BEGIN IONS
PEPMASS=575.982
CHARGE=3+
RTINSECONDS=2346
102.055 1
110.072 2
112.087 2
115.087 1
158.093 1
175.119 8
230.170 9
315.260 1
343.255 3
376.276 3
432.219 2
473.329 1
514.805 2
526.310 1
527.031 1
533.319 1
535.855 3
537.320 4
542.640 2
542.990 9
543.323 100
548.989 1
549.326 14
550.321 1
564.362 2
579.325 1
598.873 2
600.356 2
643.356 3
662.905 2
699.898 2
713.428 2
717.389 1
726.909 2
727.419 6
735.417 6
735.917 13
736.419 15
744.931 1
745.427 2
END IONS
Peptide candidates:
1. [+229.1629]-IQELK[+229.1629]GS[+79.9663]QER | 0.99
Modifications: a TMT 6/10/11-plex tag on the N-terminus, a TMT 6/10/11-plex tag on K5 and phosphorylation on S7 | Elemental formula: C65[13C]8H127N18[15N]2O25P | Monoisotopic mass: 1724.9228 Da | Bond coverage: 6 of 9 | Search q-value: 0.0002 | Source protein: Pyrethroid hydrolase Ces2e (Ces2e, Q8BK48) | Position in protein: 546-555
Fragment ions:
543.32 → p-H3PO4 3+
230.17 → cleaved tag
175.12 → y1
727.42 → b9-H3PO4 2+
535.86 → b5 2+
643.36 → y9-H3PO4 2+
343.26 → b1
598.87 → b7-H3PO4 2+
600.36 → b3
514.81 → y7-H3PO4 2+
662.91 → b8-H3PO4 2+
564.36 → b6 2+
112.09 → Imm-R-NH3
432.22 → y3
315.26 → a1
102.06 → Imm-E
158.09 → y1-NH3
579.33 → y8-H3PO4 2+

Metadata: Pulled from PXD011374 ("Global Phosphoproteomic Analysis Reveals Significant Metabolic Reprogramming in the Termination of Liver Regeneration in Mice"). In terms of species, the sample is from Mus musculus. Liver lysed in 8 M urea, reduced, alkylated and trypsin-digested. Peptides TMT-labelled and pooled, fractionated by high-pH reverse-phase HPLC into 12 fractions, IMAC phosphopeptide enrichment, then LC-MS/MS on a Q Exactive Plus. The sample: material: liver; extract: phosphopeptides (IMAC enrichment). Proteins were cut into peptides with trypsin. The peptide ions were fragmented by HCD; the mass spectrometer was Q Exactive Plus.